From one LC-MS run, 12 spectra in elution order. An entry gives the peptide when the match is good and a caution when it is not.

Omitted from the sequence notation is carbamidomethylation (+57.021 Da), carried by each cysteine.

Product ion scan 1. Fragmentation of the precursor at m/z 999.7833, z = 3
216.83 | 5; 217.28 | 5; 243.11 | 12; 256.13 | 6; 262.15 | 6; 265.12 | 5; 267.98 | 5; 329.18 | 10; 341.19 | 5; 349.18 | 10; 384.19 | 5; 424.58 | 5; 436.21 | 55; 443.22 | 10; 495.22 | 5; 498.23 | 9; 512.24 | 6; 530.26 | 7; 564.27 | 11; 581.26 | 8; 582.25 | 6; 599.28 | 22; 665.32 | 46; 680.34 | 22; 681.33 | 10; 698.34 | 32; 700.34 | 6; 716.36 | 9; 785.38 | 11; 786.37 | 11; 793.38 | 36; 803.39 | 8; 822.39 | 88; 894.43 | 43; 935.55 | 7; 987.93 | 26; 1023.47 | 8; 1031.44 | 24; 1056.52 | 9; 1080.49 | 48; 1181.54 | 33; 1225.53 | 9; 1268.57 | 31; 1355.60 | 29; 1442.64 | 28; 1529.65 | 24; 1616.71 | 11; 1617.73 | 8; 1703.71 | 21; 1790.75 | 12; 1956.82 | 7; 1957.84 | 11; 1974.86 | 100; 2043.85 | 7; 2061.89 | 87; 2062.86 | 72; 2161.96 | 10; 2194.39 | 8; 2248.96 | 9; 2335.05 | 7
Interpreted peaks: no ion series assigned
Peptide: no peptide assigned

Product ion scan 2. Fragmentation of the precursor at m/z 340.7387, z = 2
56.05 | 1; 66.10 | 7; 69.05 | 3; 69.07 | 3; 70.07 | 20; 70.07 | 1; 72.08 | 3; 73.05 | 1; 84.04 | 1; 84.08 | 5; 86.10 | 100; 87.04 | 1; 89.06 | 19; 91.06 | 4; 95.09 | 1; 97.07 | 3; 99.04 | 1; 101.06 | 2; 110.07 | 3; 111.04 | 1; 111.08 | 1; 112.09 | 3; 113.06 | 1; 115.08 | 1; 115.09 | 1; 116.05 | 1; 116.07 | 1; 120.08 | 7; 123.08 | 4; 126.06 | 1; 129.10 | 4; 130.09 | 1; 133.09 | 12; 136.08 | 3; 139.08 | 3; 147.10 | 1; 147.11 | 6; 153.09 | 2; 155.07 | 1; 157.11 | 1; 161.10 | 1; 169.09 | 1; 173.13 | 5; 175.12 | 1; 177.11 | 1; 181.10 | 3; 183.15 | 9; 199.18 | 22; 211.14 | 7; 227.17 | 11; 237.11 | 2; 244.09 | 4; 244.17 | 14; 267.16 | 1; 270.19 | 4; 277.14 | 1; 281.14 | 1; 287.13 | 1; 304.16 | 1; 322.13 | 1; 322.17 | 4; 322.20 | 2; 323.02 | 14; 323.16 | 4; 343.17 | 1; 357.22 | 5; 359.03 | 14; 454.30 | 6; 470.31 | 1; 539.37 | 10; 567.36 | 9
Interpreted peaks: no ion series assigned
Peptide: no reliable match

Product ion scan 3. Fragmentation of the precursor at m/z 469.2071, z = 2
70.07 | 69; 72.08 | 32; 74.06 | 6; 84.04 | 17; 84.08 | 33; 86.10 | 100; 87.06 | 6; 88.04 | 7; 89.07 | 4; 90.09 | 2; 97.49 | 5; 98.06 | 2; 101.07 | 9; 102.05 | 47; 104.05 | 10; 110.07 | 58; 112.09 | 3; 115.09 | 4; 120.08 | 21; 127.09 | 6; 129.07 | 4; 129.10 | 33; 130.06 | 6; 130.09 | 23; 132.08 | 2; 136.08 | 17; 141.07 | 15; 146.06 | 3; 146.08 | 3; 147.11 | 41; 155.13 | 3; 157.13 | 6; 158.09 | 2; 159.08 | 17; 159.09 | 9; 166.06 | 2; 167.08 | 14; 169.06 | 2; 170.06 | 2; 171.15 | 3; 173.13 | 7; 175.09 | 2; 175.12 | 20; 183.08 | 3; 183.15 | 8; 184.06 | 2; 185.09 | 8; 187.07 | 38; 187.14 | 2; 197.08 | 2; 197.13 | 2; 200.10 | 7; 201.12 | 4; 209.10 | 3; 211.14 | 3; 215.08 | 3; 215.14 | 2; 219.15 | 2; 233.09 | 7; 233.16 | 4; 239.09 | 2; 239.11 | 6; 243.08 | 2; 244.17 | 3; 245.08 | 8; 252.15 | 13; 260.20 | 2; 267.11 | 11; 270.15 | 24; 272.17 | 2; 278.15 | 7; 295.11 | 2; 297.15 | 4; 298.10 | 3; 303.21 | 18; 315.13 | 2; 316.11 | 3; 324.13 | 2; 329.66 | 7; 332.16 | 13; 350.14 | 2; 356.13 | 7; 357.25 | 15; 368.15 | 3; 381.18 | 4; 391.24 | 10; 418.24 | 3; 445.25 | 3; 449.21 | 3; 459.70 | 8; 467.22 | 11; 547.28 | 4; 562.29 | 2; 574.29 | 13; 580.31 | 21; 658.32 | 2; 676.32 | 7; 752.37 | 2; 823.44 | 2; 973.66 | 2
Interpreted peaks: no ion series assigned
Peptide: not identified

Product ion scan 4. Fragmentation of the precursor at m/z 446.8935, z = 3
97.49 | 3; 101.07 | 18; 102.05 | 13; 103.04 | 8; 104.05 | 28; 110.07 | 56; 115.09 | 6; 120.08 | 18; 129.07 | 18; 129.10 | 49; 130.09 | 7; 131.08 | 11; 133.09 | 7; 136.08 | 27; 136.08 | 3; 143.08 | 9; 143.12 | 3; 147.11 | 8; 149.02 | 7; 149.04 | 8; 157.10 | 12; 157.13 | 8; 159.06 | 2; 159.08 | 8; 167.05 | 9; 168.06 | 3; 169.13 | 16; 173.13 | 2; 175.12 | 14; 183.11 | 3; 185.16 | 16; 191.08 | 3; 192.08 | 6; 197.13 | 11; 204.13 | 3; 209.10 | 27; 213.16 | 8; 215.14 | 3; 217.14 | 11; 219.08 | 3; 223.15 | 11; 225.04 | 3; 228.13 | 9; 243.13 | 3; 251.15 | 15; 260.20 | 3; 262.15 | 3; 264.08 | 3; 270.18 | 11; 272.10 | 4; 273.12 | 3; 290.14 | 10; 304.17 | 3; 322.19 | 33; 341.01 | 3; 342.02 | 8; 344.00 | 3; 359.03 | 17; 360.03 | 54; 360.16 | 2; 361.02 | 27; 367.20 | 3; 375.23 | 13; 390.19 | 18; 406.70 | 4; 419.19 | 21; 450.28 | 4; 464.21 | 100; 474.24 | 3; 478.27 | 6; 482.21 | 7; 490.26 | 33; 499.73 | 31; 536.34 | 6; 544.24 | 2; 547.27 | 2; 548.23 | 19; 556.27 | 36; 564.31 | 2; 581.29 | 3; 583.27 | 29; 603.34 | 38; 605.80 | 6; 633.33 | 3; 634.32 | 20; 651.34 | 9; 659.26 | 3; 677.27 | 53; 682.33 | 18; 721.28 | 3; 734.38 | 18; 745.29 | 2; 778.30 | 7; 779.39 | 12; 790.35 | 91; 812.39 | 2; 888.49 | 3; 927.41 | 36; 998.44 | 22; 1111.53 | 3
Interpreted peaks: no ion series assigned
Peptide: not identified

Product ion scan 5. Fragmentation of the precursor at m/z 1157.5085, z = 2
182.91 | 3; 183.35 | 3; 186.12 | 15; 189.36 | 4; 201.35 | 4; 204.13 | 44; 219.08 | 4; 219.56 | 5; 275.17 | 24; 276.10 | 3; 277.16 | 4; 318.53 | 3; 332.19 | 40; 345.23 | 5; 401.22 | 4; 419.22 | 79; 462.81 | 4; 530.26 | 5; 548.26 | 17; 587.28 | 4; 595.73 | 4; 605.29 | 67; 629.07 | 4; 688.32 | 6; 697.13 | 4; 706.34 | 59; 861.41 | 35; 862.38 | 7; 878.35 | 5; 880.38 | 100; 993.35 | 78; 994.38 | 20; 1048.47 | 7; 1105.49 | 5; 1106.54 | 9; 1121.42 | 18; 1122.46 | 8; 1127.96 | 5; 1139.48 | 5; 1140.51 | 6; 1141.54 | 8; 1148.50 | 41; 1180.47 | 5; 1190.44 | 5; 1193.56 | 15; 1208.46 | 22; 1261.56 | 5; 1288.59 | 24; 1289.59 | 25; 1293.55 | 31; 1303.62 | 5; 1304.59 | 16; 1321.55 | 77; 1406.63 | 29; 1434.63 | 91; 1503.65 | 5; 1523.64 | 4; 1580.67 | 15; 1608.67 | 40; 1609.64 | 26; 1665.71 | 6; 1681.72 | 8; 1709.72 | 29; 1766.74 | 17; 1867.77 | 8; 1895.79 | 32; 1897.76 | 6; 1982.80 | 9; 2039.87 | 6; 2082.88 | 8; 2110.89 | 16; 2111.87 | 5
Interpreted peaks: no ion series assigned
Peptide: unassigned

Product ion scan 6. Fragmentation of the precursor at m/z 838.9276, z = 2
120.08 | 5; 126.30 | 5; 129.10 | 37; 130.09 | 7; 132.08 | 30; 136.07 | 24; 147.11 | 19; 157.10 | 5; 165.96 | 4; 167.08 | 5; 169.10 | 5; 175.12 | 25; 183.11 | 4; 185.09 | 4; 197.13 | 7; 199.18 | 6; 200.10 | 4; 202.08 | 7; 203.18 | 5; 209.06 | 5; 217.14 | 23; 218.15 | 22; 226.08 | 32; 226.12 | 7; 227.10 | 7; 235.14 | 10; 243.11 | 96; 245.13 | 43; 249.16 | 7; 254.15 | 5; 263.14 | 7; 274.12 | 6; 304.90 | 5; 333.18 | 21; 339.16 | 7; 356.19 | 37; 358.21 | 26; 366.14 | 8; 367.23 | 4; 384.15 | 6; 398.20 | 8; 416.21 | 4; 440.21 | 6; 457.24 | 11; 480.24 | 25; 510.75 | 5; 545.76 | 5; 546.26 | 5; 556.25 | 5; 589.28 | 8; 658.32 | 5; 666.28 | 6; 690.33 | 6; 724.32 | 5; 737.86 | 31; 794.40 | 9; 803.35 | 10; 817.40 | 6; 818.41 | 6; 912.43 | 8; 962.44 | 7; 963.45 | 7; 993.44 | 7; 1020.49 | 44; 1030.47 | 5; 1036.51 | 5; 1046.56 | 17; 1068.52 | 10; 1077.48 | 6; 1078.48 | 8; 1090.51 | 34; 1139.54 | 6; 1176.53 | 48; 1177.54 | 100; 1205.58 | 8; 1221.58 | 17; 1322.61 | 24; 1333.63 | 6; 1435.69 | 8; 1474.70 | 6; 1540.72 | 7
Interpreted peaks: no ion series assigned
Peptide: unidentified

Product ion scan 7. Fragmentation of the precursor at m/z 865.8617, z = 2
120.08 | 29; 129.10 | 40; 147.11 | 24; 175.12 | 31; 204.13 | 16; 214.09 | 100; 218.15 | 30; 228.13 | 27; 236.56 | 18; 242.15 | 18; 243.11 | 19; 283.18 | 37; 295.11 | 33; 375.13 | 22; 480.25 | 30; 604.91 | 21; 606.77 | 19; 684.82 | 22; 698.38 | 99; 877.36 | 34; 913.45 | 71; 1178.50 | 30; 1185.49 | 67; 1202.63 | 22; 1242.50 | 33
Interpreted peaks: no ion series assigned
Peptide: no reliable match

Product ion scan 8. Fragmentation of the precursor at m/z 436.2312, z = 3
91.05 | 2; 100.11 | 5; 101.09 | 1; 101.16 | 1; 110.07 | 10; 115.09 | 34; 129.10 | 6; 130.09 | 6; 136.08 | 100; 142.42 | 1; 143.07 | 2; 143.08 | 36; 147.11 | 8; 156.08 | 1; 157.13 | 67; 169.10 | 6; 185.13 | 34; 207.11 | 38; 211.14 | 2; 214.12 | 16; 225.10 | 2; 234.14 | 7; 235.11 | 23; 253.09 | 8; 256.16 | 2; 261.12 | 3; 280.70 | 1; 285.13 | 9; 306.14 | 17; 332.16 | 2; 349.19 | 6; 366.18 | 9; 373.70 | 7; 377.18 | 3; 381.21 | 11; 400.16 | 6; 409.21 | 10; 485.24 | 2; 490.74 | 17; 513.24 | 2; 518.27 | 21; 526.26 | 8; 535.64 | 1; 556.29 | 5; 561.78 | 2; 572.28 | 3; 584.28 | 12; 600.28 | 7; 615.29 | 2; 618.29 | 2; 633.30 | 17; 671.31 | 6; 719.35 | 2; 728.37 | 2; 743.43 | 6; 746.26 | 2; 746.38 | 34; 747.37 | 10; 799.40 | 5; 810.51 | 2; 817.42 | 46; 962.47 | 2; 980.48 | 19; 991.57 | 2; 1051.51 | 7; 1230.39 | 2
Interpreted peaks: no ion series assigned
Peptide: no reliable match

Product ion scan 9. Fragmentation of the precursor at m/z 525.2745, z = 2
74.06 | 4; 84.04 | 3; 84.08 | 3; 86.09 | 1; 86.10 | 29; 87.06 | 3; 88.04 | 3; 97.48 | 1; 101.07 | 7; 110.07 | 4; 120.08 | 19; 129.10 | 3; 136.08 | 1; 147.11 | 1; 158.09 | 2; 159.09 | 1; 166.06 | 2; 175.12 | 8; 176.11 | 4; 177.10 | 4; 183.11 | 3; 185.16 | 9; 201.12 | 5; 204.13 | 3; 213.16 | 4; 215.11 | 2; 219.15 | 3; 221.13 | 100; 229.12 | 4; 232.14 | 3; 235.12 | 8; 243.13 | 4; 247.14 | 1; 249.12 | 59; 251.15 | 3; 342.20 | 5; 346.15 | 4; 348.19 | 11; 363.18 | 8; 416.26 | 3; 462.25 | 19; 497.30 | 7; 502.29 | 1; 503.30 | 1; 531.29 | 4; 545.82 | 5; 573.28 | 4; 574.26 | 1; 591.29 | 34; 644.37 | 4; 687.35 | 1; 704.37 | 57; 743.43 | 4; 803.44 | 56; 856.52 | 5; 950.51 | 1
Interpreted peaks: no ion series assigned
Peptide: not identified

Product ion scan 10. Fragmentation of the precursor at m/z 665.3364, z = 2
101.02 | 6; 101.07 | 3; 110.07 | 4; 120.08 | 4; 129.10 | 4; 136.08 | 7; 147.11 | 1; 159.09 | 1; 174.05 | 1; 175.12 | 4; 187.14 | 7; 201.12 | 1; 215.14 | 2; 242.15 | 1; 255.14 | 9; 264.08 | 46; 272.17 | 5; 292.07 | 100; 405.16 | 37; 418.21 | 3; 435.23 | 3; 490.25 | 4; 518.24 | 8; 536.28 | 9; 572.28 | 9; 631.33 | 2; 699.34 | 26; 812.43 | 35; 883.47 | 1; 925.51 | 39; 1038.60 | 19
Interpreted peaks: 175.12 -> y1+ +R | 925.51 -> y9+ | 1038.60 -> y10+ +L | 292.07 -> b2+ +CM | 405.16 -> b3+ +L | 264.08 -> a2+
Peptide: CMLPSAPSTPIR - 0.25

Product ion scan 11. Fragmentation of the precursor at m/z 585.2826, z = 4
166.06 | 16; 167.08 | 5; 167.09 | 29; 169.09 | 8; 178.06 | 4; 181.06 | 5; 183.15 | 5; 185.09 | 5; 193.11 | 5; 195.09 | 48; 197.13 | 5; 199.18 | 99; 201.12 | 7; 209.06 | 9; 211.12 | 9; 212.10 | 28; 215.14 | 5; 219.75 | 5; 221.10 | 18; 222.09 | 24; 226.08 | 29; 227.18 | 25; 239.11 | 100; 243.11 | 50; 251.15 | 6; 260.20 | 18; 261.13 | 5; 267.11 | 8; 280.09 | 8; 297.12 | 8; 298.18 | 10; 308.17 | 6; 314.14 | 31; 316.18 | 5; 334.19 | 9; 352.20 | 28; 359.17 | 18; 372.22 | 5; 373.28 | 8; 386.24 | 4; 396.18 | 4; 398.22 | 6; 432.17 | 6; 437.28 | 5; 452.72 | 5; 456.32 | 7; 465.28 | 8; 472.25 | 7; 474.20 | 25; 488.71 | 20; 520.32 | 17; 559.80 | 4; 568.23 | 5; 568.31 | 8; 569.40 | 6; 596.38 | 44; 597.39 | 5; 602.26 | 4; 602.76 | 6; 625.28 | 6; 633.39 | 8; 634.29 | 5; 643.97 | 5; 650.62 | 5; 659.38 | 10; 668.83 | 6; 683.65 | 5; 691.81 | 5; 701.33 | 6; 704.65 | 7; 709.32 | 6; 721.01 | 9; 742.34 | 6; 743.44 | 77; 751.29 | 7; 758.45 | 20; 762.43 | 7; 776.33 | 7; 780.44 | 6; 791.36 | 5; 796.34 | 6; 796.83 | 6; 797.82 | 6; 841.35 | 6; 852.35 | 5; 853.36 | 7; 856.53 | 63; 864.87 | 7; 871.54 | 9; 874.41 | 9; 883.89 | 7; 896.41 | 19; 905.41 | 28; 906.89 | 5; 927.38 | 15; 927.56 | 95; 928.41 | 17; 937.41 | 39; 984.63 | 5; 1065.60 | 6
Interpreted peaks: no ion series assigned
Peptide: none found

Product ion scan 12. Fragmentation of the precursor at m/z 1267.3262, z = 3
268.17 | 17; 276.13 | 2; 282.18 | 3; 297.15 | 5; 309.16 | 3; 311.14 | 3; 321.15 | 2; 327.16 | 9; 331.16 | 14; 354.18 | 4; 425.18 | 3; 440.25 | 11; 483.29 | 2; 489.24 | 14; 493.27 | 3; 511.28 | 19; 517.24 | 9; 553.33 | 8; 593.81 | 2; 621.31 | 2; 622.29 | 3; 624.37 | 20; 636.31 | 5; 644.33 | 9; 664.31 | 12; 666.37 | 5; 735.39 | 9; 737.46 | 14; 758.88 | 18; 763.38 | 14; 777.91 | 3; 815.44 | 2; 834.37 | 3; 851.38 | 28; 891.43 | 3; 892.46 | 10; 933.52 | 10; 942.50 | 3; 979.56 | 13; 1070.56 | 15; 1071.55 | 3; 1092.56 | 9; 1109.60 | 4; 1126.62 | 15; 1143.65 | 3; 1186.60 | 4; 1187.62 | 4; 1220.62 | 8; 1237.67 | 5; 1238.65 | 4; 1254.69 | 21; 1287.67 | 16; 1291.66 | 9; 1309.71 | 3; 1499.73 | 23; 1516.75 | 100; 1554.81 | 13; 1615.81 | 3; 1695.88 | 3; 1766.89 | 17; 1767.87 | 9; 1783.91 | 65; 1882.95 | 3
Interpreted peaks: no ion series assigned
Peptide: none found

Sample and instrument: Sample origin: Mus musculus. Conditions of this sample: strain: Pkd1 flox/flox; Pax8rtTA; TetOCre; material: primary kidney cell culture; extract: anti-Anks3 immunoprecipitate, 75 kDa gel band. Digestion enzyme: trypsin. Data were collected on Q Exactive Plus.